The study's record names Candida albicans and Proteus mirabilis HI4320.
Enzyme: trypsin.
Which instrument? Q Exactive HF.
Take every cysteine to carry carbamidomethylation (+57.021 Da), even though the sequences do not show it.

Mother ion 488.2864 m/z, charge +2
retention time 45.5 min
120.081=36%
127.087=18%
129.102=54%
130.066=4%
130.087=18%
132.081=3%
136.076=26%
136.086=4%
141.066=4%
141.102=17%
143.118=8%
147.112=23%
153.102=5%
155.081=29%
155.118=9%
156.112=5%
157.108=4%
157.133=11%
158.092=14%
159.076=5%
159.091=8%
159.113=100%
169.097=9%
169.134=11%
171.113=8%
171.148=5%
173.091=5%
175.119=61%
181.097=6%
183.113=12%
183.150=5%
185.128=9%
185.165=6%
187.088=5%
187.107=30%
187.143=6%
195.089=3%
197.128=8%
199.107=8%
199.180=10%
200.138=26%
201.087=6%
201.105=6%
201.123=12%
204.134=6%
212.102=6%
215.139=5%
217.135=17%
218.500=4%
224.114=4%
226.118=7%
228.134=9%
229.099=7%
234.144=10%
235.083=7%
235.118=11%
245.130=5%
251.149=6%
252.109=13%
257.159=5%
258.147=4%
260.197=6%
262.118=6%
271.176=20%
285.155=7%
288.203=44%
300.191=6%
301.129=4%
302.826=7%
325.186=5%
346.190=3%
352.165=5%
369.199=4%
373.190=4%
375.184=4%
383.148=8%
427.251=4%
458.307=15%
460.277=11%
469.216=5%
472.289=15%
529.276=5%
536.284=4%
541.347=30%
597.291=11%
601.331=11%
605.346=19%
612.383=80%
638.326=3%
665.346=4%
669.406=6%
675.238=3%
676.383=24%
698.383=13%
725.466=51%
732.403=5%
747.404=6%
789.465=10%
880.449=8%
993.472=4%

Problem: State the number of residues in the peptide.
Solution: It contains 9 residues.

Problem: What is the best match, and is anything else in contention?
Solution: SVIAGM(ox)IIR, 95%

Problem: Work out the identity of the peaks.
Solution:
* 159.11 = a2
* 612.38 = y6-CH4SO
* 175.12 = y1
* 725.47 = y7-CH4SO
* 288.20 = y2
* 187.11 = b2
* 541.35 = y5-CH4SO
* 676.38 = y6
* 271.18 = y2-NH3
* 605.35 = y5
* 158.09 = y1-NH3
* 789.47 = y7
* 169.10 = b2-H2O
* 300.19 = b3
* 157.11 = y1-H2O

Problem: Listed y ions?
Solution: y1, y2, y5, y6 and y7.

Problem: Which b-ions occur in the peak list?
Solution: b2 and b3.